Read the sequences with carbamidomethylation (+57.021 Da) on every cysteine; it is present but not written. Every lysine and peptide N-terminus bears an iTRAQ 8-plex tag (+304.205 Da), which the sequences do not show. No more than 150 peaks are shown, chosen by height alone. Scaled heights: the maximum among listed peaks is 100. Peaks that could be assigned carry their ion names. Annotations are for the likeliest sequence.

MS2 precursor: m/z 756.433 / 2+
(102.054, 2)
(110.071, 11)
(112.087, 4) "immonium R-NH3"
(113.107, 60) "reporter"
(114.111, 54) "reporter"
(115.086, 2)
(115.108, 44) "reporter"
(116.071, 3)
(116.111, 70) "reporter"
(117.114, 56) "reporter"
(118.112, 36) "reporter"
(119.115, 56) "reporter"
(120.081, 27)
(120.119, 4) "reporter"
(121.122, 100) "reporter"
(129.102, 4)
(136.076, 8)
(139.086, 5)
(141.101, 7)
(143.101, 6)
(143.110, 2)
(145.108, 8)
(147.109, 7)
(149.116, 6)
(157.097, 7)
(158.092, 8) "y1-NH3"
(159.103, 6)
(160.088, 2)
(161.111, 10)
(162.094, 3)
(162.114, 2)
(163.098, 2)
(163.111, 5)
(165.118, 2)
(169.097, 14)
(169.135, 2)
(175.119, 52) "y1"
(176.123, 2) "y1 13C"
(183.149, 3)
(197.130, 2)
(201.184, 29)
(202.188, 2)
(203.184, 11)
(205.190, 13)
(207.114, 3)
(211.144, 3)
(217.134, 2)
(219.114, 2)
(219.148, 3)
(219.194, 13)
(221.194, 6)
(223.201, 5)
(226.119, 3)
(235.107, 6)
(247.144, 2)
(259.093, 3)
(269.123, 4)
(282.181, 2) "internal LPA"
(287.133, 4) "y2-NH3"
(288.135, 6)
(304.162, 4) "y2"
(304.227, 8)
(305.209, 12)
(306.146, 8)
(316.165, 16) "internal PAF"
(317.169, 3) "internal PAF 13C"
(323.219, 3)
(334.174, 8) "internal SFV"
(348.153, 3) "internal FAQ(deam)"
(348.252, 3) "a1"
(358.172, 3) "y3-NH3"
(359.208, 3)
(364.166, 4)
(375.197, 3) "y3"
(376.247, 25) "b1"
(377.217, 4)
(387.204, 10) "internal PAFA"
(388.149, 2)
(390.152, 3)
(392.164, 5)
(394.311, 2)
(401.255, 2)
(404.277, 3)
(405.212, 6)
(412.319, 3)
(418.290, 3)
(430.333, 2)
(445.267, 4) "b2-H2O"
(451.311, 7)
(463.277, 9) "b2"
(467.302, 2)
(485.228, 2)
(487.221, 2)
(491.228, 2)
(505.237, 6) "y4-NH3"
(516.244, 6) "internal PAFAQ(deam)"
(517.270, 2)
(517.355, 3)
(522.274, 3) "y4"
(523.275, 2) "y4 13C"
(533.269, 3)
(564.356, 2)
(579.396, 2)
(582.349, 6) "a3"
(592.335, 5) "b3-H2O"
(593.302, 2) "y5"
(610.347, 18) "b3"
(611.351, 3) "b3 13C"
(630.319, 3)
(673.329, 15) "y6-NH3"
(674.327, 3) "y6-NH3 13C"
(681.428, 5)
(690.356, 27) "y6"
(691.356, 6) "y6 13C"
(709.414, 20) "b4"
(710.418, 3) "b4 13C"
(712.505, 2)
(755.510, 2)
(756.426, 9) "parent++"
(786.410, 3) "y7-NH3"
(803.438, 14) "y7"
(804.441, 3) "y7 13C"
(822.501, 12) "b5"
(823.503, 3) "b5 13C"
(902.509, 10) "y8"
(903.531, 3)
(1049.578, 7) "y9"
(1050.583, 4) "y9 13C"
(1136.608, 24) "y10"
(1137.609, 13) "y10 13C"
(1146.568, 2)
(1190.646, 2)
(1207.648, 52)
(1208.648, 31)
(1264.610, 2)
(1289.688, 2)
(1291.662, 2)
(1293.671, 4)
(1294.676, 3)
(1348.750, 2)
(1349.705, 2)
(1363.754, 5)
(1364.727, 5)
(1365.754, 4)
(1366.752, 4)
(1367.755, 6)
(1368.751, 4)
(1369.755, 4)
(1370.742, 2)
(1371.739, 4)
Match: ASFVLPAFAQ(deam)R
How sure: near certain
Modified residues: deamidation on Q10 | Elemental formula: C64[13C]7H110N17[15N]O18 | Monoisotopic mass: 1510.8451 Da | Backbone bonds with an ion: 10 of 10 | Species: Phaeodactylum tricornutum | Measured neutral mass: 1510.851 Da

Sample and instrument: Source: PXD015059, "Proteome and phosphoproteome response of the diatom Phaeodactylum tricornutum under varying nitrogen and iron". This sample is of Phaeodactylum tricornutum origin. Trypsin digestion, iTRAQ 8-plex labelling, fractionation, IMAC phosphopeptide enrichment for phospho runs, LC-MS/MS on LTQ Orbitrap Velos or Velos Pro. Experimental condition: material: cells. The sample was digested using trypsin. Spectrometer: LTQ Orbitrap Velos.